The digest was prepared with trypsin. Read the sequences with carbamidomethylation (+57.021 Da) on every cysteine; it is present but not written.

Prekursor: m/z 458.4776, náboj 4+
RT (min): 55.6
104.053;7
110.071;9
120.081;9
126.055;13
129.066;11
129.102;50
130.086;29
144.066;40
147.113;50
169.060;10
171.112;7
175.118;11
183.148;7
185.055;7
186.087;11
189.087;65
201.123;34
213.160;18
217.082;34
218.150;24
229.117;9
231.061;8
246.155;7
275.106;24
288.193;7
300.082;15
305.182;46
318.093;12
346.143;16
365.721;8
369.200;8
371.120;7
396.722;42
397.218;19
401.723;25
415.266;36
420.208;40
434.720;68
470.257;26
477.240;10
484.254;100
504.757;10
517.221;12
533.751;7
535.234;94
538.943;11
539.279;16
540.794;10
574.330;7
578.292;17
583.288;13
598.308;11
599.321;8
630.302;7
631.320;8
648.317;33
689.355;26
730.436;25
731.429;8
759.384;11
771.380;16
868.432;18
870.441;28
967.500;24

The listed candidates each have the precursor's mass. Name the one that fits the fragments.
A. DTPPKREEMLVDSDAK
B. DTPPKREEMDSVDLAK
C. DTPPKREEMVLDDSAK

C fits best. Matched ions (b and y): 9 for A, 7 for B and 11 for C.

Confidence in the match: confident
Annotation:
535.234 → y5
189.087 → a2
147.113 → y1
129.102 → y1-H2O
305.182 → y3
420.208 → y4
217.082 → b2
201.123 → y2-NH3
648.317 → y6
130.086 → y1-NH3
218.150 → y2
539.279 → b5
771.380 → internal-PKREEM
300.082 → internal-DDS-H2O
583.288 → b10-H2O 2+
517.221 → y5-H2O
318.093 → internal-DDS
759.384 → y13 2+
538.943 → y14 3+
477.240 → b8 2+
104.053 → Imm-M
630.302 → y6-H2O
533.751 → b9-H2O 2+